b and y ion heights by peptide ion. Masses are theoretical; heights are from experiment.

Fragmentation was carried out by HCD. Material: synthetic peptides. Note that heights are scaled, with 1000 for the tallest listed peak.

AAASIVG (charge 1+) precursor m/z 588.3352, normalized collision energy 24
	513.30: 880 (b6)
	446.26: 40 (y5)
	414.23: 1000 (b5)
	375.22: 80 (y4)
	301.15: 150 (b4)
	288.19: 50 (y3)
	214.12: 40 (b3)
	175.11: 20 (y2)

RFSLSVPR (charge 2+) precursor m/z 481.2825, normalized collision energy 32
	805.46: 984 (y7)
	787.45: 188 (b7)
	690.39: 1000 (b6)
	658.39: 609 (y6)
	591.32: 453 (b5)
	571.36: 156 (y5)
	504.29: 109 (b4)
	458.27: 219 (y4)
	391.21: 47 (b3)
	371.24: 47 (y3)
	345.70: 16 (b6(2+))
	304.18: 31 (b2)
	296.17: 31 (b5(2+))
	272.17: 328 (y2)
	175.12: 609 (y1)

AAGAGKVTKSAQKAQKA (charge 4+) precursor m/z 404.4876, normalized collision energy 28
	831.47: 10 (y8)
	673.40: 40 (y6)
	672.90: 40 (y13(2+))
	644.39: 10 (y12(2+))
	580.34: 80 (y11(2+))
	545.34: 30 (y5)
	530.81: 40 (y10(2+))
	515.30: 400 (y16(3+))
	509.30: 30 (b16(3+))
	491.62: 1000 (y15(3+))
	480.29: 50 (y9(2+))
	472.62: 90 (y14(3+))
	456.26: 30 (b6)
	448.94: 90 (y13(3+))
	429.93: 10 (y12(3+))
	417.25: 30 (y4)
	416.24: 30 (y8(2+))
	387.23: 20 (y11(3+))
	218.15: 30 (y2)
	200.10: 20 (b3)
	143.08: 130 (b2)

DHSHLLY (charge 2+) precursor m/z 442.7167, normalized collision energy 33
	703.35: 60 (b6)
	632.34: 20 (y5)
	590.27: 570 (b5)
	477.18: 1000 (b4)
	352.18: 30 (b6(2+))
	340.13: 160 (b3)
	295.64: 180 (b5(2+))
	295.17: 150 (y2)
	253.09: 230 (b2)
	239.10: 110 (b4(2+))
	182.08: 670 (y1)